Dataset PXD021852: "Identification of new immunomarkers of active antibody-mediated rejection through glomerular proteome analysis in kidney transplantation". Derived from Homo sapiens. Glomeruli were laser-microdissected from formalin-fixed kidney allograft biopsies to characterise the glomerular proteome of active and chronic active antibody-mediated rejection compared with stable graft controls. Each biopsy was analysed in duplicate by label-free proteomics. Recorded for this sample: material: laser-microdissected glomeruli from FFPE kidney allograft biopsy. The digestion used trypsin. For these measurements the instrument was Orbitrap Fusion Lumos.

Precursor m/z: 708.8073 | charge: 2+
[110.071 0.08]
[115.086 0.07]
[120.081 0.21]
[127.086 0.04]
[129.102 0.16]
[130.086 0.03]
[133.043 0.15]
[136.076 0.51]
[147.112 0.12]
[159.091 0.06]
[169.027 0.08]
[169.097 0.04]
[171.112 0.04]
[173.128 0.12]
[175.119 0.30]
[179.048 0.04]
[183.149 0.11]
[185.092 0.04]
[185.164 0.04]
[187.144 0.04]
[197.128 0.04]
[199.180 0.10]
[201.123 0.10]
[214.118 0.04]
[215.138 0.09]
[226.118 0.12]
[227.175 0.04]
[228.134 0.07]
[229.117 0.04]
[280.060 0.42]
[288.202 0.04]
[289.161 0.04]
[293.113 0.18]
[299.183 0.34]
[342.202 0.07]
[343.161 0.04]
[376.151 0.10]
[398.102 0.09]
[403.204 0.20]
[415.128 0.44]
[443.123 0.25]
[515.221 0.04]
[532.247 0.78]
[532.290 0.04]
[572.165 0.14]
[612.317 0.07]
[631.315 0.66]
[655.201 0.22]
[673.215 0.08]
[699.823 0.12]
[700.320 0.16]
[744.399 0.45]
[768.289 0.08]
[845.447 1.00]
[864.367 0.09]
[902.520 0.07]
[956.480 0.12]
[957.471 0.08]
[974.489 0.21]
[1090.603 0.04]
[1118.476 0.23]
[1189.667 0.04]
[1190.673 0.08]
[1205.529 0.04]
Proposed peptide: C[+47.9847]QYETLVENNR (85%)
Formula: C56H89N17O24S
Calculated monoisotopic mass: 1415.5987 Da
Explained intensity: 67%
Bonds covered: 9 of 10
Protein: Keratin, type I cuticular Ha5 (KRT35, Q92764)
Location: 271-281
Organism: Homo sapiens
Observed mass: 1415.600 Da
Order not fixed by the main ion series: C1-Q2
Fragment assignments: 175.119 -> y_1, 289.161 -> y_2, 403.204 -> y_3, 532.247 -> y_4, 631.315 -> y_5, 744.399 -> y_6, 845.447 -> y_7, 974.489 -> y_8, 280.060 -> b_2, 443.123 -> b_3, 572.165 -> b_4, 673.215 -> b_5, 515.221 -> y_4-NH3, 956.480 -> y_8-H2O, 957.471 -> y_8-NH3, 655.201 -> b_5-H2O, 768.289 -> b_6-H2O, 415.128 -> a_3, 187.144 -> int. TL-CO, 197.128 -> int. TL-H2O, 201.123 -> int. VE-CO, 215.138 -> int. TL, 229.117 -> int. VE, 293.113 -> int. YE, 342.202 -> int. LVE, 343.161 -> int. VEN, 136.076 -> Imm-Y